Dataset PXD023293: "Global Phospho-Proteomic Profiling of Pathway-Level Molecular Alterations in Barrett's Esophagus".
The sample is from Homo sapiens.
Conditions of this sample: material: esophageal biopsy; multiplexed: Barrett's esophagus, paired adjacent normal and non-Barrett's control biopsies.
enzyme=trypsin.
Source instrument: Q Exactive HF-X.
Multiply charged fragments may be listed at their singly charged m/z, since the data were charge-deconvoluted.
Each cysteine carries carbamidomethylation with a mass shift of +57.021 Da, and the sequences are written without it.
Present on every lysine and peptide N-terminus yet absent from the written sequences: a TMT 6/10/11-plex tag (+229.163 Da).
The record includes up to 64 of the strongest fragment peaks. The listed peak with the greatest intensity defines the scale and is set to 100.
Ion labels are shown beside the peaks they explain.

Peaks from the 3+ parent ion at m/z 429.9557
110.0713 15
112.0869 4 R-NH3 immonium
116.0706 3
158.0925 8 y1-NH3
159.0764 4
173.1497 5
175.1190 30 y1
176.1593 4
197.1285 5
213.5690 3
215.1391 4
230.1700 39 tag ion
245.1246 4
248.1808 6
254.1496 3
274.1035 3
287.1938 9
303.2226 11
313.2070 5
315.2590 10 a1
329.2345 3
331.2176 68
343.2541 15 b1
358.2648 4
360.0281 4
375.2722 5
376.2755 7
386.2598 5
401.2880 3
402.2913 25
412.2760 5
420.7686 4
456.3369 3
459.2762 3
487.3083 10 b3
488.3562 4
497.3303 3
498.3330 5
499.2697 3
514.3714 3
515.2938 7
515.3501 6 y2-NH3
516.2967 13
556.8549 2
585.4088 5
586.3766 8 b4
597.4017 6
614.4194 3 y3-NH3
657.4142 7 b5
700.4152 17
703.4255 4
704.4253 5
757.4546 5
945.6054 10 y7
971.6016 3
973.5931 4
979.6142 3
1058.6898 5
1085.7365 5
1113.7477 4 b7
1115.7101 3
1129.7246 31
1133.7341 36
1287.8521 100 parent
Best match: LGSVAVKR [95%]
Molecular formula: C52[13C]8H108N14[15N]2O14 | Precursor error: +1.0 ppm | Bonds covered: 5 of 7 | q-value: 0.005 | From protein: Periplakin (PPL, O60437) | Protein positions: 1640-1647 | Observed mass: 1286.845 Da